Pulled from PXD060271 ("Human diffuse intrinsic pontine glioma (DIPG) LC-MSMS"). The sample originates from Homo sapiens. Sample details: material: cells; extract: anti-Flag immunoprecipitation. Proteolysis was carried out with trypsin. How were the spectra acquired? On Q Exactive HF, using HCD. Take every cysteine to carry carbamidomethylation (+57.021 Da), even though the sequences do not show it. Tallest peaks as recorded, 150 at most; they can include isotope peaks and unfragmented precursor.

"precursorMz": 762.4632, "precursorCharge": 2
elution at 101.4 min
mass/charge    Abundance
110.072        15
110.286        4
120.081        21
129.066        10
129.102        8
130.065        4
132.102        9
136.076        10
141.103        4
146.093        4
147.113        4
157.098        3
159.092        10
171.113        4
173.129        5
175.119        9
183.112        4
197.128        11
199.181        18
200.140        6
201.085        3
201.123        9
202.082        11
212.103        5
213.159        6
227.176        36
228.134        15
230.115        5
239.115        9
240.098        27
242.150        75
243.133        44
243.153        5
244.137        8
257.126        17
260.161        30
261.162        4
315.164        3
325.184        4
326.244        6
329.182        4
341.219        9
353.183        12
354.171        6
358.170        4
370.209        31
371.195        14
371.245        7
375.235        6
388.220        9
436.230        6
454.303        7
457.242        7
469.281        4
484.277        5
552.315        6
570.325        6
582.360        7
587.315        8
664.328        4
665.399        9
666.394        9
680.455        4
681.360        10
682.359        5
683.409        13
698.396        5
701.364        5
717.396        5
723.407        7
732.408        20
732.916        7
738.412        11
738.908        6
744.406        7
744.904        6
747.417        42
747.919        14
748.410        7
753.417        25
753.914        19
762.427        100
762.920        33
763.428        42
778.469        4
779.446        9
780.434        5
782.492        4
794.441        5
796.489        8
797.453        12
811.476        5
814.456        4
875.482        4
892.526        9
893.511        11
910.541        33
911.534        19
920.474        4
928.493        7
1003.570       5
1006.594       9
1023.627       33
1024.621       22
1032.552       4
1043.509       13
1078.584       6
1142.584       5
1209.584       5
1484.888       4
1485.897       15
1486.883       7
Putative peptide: ILVQQTLNILQQL [99%]
Modified residues: none; Calculated mass: 1522.9083 Da; Matched intensity: 36%; Backbone bonds with an ion: 11 of 12; Species: Homo sapiens; Order taken from the database: none
Identified fragments: y1 132.102, y2 260.161, y3 388.220, b2 227.176, b3 326.244, b4 454.303, b5 582.360, b6 683.409, b7 796.489, b8 910.541, b9 1023.627, y2-H2O 242.150, y2-NH3 243.133, y3-H2O 370.209, y3-NH3 371.195, y4-NH3 484.277, b6-H2O 665.399, b8-H2O 892.526, b8-NH3 893.511, b9-NH3 1006.594, a2 199.181, internal TLN 329.182, internal LVQ 341.219, internal QQT 358.170, internal VQQT 457.242, internal LVQQ 469.281, y2-H2O isotope 243.153, y2-NH3 isotope 244.137, y2 isotope 261.162, b9 isotope 1024.621